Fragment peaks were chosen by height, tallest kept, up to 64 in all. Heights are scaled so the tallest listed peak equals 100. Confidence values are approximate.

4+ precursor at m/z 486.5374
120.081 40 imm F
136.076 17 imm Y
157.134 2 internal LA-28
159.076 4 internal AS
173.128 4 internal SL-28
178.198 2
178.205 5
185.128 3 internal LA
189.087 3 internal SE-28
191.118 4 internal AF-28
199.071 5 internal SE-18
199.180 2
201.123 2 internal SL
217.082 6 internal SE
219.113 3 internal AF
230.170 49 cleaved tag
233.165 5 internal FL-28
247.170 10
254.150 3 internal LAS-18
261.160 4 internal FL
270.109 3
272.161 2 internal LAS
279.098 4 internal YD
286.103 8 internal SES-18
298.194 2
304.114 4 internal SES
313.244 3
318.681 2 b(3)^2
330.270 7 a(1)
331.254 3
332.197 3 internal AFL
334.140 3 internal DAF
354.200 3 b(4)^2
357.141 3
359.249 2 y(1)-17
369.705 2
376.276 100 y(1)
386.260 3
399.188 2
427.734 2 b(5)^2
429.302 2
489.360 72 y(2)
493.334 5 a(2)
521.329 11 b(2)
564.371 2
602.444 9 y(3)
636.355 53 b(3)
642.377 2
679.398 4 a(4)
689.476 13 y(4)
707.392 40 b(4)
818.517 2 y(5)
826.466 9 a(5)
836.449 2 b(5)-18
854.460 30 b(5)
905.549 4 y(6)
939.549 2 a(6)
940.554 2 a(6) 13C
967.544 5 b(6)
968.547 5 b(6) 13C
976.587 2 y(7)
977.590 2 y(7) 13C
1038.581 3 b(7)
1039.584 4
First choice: K[+229.1629]YDAFLASESLIK[+229.1629] (prob. 0.95)
Calculated monoisotopic mass: 1942.1181 Da
Share of listed intensity explained: 92%
Bonds covered: 11 of 12
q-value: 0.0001
From protein: Large ribosomal subunit protein uL1 (Rpl10a, P53026)
Position in protein: 106-118

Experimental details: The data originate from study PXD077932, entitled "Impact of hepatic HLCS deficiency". The sample analysed here came from Mus musculus. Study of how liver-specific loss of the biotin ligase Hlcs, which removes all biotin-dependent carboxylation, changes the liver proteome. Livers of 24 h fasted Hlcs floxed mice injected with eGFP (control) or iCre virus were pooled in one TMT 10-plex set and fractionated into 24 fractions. The sample: run type: fraction series; material: liver; genotype: Hlcs floxed; time: 24 h fasted; tmt mix: eGFP-injected control and iCre-injected Hlcs liver knockout; fraction: 7. The protease here was trypsin. Note that the data were acquired on Orbitrap Fusion Lumos with HCD fragmentation.